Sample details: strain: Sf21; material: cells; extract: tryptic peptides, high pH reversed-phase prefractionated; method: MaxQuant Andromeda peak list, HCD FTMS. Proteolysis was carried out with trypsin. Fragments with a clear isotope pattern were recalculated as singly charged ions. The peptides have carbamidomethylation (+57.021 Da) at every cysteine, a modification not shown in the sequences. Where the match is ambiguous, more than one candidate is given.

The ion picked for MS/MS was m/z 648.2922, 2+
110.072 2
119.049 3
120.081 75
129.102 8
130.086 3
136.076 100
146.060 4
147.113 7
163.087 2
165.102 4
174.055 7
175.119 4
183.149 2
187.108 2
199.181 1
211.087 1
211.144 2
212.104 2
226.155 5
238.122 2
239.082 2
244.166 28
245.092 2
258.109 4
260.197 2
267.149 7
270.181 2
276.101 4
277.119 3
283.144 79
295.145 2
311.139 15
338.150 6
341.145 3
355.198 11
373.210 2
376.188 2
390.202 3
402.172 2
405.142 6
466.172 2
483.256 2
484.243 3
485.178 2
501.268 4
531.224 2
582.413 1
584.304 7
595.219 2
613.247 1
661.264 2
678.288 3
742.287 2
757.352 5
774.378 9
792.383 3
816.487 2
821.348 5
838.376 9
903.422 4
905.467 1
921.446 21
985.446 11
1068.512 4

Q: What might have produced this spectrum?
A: YFFW[Trp->Kynurenin]M[Oxidation]QEPK (probable)

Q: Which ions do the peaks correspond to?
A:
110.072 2 ?
119.049 3 ?
120.081 75 immonium F
129.102 8 y1-H2O
130.086 3 y1-NH3
136.076 100 immonium Y
146.060 4 ?
147.113 7 y1
163.087 2 ?
165.102 4 ?
174.055 7 ?
175.119 4 ?
183.149 2 ?
187.108 2 ?
199.181 1 ?
211.087 1 ?
211.144 2 ?
212.104 2 ?
226.155 5 y2-H2O
238.122 2 ?
239.082 2 ?
244.166 28 y2
245.092 2 ?
258.109 4 int QE
260.197 2 ?
267.149 7 int FF-CO
270.181 2 ?
276.101 4 int M[Oxidation]Q
277.119 3 ?
283.144 79 a2
295.145 2 int FF
311.139 15 b2
338.150 6 int FW[Trp->Kynurenin]
341.145 3 ?
355.198 11 y3-H2O
373.210 2 y3
376.188 2 ?
390.202 3 ?
402.172 2 ?
405.142 6 int M[Oxidation]QE
466.172 2 int W[Trp->Kynurenin]M[Oxidation]Q
483.256 2 y4-H2O
484.243 3 y4-NH3
485.178 2 ?
501.268 4 y4
531.224 2 ?
582.413 1 ?
584.304 7 y5-CH4SO
595.219 2 int W[Trp->Kynurenin]M[Oxidation]QE
613.247 1 int FW[Trp->Kynurenin]M[Oxidation]Q
661.264 2 ?
678.288 3 ?
742.287 2 ?
757.352 5 ?
774.378 9 y6-CH4SO
792.383 3 ?
816.487 2 ?
821.348 5 y6-NH3
838.376 9 y6
903.422 4 ?
905.467 1 ?
921.446 21 y7-CH4SO
985.446 11 y7
1068.512 4 y8-CH4SO

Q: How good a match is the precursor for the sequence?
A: The error is +0.5 ppm relative to the theoretical m/z of 648.2919.